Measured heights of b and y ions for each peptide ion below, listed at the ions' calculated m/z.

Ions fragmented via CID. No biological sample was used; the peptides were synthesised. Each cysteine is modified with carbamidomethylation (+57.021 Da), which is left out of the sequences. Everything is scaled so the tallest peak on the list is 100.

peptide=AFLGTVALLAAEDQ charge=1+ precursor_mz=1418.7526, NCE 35
(589.334,2) = b6;
(646.304,4) = y6;
(660.372,4) = b7;
(759.388,9) = y7;
(773.456,18) = b8;
(830.425,11) = y8;
(886.540,40) = b9;
(929.494,7) = y9;
(957.577,50) = b10;
(1028.614,43) = b11;
(1087.563,5) = y11;
(1157.656,51) = b12;
(1200.647,5) = y12;
(1272.683,100) = b13;
(1347.715,2) = y13

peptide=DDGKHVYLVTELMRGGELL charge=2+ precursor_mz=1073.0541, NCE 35
(374.229,3) = y3;
(416.178,1) = b4;
(488.271,3) = y5;
(509.273,2) = y9^2;
(514.264,1) = b9^2;
(553.237,6) = b5;
(559.797,2) = y10^2;
(609.332,4) = y11^2;
(629.309,2) = b11^2;
(644.373,9) = y6;
(652.305,16) = b6;
(665.874,4) = y12^2;
(685.851,6) = b12^2;
(747.405,2) = y13^2;
(751.371,2) = b13^2;
(775.413,10) = y7;
(796.939,7) = y14^2;
(815.368,14) = b7;
(829.422,4) = b14^2;
(857.933,11) = b15^2;
(865.469,18) = y15^2;
(886.443,14) = b16^2;
(888.497,15) = y8;
(928.452,29) = b8;
(929.516,10) = y16^2;
(950.965,30) = b17^2;
(958.027,40) = y17^2;
(1007.507,87) = b18^2;
(1015.541,100) = y18^2;
(1017.540,25) = y9;
(1027.521,28) = b9;
(1118.587,37) = y10;
(1128.568,5) = b10;
(1217.656,29) = y11;
(1257.611,8) = b11;
(1330.740,24) = y12;
(1370.695,5) = b12;
(1493.803,54) = y13;
(1501.736,5) = b13;
(1592.872,21) = y14;
(1657.837,4) = b14;
(1729.931,12) = y15

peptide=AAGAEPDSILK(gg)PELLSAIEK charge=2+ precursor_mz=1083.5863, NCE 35
(400.183,3) = b5;
(460.277,1) = y4;
(547.309,5) = y5;
(612.262,2) = b7;
(660.393,4) = y6;
(677.901,1) = y11^2;
(699.294,2) = b8;
(773.477,3) = y7;
(812.378,7) = b9;
(835.472,1) = y14^2;
(853.952,2) = b16^2;
(883.999,28) = y15^2;
(902.519,3) = y8;
(925.463,7) = b10;
(948.520,3) = y16^2;
(984.038,2) = y17^2;
(999.572,100) = y9;
(1010.534,2) = b19^2;
(1012.549,9) = y18^2;
(1048.068,2) = y19^2;
(1167.600,37) = b11;
(1241.710,28) = y10;
(1354.794,27) = y11;
(1393.696,1) = b13;
(1467.878,4) = y12;
(1506.780,2) = b14;
(1554.910,7) = y13;
(1619.864,2) = b15;
(1669.937,1) = y14;
(1766.990,14) = y15;
(1777.933,1) = b17;
(1891.017,2) = b18